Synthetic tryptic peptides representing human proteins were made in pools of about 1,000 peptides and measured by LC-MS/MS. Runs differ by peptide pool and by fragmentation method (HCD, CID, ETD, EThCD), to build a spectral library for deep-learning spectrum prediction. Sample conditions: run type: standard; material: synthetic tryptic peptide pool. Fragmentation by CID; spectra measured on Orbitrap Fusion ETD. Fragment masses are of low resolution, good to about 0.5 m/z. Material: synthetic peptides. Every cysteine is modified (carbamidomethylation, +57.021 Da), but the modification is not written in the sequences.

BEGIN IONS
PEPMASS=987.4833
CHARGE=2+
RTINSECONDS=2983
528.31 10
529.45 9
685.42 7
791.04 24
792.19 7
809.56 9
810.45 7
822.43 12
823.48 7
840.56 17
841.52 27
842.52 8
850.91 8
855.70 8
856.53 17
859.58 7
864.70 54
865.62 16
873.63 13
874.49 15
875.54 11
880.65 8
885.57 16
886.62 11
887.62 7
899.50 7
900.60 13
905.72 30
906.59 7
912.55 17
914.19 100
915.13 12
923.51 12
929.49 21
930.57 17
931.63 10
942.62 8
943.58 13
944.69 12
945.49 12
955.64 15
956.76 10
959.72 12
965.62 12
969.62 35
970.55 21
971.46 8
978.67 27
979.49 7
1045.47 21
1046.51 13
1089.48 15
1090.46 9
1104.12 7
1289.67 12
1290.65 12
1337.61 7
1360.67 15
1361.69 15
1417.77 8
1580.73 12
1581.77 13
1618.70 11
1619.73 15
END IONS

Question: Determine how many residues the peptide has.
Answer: The peptide has 16 residues.

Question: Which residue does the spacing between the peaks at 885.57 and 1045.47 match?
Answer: Between the peaks lies a gap of 159.90, matching cysteine (C) with carbamidomethylation, for which the residue mass is 160.03.

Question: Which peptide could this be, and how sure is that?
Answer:
  NLQPRIYCPFAGYFVE (99%)

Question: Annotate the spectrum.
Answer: 685.42 = y_6, 791.04 = b_13 2+, 864.70 = b_14 2+, 885.57 = b_7, 886.62 = b_7 13C, 914.19 = b_15 2+, 929.49 = y_8, 978.67 = precursor-H2O 2+, 1045.47 = b_8, 1046.51 = b_8 13C, 1089.48 = y_9, 1090.46 = y_9 13C, 1289.67 = b_10, 1290.65 = b_10 13C, 1360.67 = b_11, 1361.69 = b_11 13C, 1417.77 = b_12, 1580.73 = b_13, 1581.77 = b_13 13C, 1618.70 = y_13

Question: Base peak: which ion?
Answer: The signal at m/z 914.19 corresponds to b_15 2+, namely the first 15 residues (NLQPRIYCPFAGYFV), charge 2+.

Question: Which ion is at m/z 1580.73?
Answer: What appears at m/z 1580.73 is b_13, namely the first 13 residues (NLQPRIYCPFAGY), charge 1+.

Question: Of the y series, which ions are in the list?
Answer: y6, y8, y9 and y13.

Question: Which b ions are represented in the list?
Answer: b7, b8, b10, b11, b12, b13, b14 and b15.